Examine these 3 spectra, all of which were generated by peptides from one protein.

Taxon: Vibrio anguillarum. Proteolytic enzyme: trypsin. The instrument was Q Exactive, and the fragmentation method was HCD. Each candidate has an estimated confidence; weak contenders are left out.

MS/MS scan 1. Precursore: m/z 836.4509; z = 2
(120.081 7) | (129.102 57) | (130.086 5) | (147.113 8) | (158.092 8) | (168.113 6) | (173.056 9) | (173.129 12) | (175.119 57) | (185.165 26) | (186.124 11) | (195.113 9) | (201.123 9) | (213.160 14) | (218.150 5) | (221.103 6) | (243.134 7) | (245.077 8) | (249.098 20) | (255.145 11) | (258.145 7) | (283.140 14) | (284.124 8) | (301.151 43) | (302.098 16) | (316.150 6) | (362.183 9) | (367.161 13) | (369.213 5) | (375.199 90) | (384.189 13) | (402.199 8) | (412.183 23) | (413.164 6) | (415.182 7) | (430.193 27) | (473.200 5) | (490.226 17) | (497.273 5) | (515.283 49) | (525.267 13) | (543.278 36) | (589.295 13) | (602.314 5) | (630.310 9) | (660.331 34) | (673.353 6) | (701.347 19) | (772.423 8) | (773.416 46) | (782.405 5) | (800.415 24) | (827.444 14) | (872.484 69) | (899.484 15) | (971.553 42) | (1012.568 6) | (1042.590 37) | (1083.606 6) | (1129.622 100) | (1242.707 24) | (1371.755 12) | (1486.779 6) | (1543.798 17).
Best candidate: KGDEISAVVLAVDAER, probability 0.99
Marked peaks:
| m/z | ion |
|---|---|
| 1129.622 | y11 |
| 375.199 | y3 |
| 872.484 | y8 |
| 175.119 | y1 |
| 515.283 | a5 |
| 773.416 | y7 |
| 301.151 | b3 |
| 971.553 | y9 |
| 1042.590 | y10 |
| 543.278 | b5 |
| 660.331 | y6 |
| 430.193 | b4 |
| 185.165 | int VL-CO |
| 800.415 | b8 |
| 1242.707 | y12 |
| 412.183 | b4-H2O |
| 701.347 | b7 |
| 1543.798 | y15 |
| 490.226 | y4 |
| 302.098 | int GDE |
| 899.484 | b9 |
| 213.160 | int VL |
| 827.444 | precursor-H2O^2 |
| 283.140 | b3-H2O |
| 525.267 | b5-H2O |
| 589.295 | y5 |
| 1371.755 | y13 |
| 173.129 | int IS-CO |
| 186.124 | b2 |
| 630.310 | b6 |
| 173.056 | int GD |
| 201.123 | int IS |
| 245.077 | int DE |
| 284.124 | b3-NH3 |
| 772.423 | a8 |
| 402.199 | a4 |
| 158.092 | y1-NH3 |
| 243.134 | int EI |
| 258.145 | int SAV |
| 415.182 | int GDEI |
| 673.353 | a7 |
| 1486.779 | y14 |
| 413.164 | b4-NH3 |
| 1012.568 | b10 |
| 1083.606 | b11 |
| 168.113 | b2-H2O |
| 473.200 | y4-NH3 |
| 602.314 | a6 |
| 782.405 | b8-H2O |

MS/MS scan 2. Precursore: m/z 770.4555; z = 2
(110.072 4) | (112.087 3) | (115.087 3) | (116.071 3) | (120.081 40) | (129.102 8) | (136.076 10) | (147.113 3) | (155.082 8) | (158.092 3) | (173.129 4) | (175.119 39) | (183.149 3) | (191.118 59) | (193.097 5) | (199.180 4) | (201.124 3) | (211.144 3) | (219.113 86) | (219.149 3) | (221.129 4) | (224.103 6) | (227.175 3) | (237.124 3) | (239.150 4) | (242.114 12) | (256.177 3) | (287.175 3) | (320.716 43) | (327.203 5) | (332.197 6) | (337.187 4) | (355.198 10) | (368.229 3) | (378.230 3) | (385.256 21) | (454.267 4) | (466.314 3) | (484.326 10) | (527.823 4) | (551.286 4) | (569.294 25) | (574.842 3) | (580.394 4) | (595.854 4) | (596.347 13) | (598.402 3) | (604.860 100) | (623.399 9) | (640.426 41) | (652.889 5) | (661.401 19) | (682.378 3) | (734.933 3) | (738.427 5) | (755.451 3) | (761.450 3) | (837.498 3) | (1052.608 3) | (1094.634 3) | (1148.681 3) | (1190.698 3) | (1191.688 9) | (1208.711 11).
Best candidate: AFLPGSLVDVRPIR, probability 0.99
Marked peaks:
| m/z | ion |
|---|---|
| 604.860 | y11^2 |
| 219.113 | b2 |
| 191.118 | a2 |
| 640.426 | y5 |
| 120.081 | imm. F |
| 175.119 | y1 |
| 569.294 | int PGSLVD |
| 385.256 | y3 |
| 661.401 | y12^2 |
| 596.347 | y11-NH3^2 |
| 242.114 | int PGS |
| 1208.711 | y11 |
| 355.198 | int LPGS |
| 623.399 | y5-NH3 |
| 1191.688 | y11-NH3 |
| 155.082 | int PG |
| 332.197 | b3 |
| 224.103 | int PGS-H2O |
| 738.427 | y6-NH3 |
| 652.889 | y12-NH3^2 |
| 454.267 | int PGSLV |
| 595.854 | y11-H2O^2 |
| 527.823 | y9^2 |
| 173.129 | int SL-CO |
| 201.124 | int SL |
| 755.451 | y6 |
| 183.149 | int LP-CO |
| 1190.698 | y11-H2O |
| 837.498 | y7-NH3 |
| 761.450 | precursor-H2O^2 |
| 112.087 | imm. R-NH3 |
| 158.092 | y1-NH3 |
| 734.933 | y13^2 |
| 368.229 | y3-NH3 |
| 211.144 | int LP |
| 256.177 | int VR |
| 1094.634 | y10-NH3 |
| 466.314 | int VRPI |

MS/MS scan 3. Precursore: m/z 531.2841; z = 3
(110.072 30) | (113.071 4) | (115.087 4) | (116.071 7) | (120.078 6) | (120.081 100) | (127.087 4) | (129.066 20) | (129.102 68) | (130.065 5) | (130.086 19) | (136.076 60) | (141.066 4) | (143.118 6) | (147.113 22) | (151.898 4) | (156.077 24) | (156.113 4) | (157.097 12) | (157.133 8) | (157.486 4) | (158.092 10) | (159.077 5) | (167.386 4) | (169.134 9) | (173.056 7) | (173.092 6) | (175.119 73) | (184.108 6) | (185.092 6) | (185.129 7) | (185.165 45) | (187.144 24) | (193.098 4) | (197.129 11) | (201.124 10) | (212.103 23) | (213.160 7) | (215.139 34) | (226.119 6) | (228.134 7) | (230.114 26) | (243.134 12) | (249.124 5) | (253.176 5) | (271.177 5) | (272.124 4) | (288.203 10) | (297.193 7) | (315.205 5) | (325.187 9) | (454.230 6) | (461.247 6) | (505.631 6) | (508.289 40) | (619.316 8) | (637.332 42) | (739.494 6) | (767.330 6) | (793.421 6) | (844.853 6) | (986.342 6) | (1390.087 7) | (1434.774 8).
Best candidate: GATIELVDGVEGYIR, probability 0.99
Marked peaks:
| m/z | ion |
|---|---|
| 175.119 | y1 |
| 136.076 | imm. Y |
| 637.332 | y5 |
| 508.289 | y4 |
| 230.114 | b3 |
| 212.103 | b3-H2O |
| 129.066 | b2 |
| 158.092 | y1-NH3 |
| 288.203 | y2 |
| 325.187 | b4-H2O |
| 619.316 | y5-H2O |
| 793.421 | y7 |
| 454.230 | b5-H2O |
| 271.177 | y2-NH3 |
| 272.124 | int VDG |

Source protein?
30S ribosomal protein S1 (rpsA, A0A191W300).

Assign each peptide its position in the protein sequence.
AFLPGSLVDVRPIR (129-142), KGDEISAVVLAVDAER (411-426), GATIELVDGVEGYIR (465-479).

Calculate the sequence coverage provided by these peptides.
The peptides include 45 of the 556 residues of the protein (8%).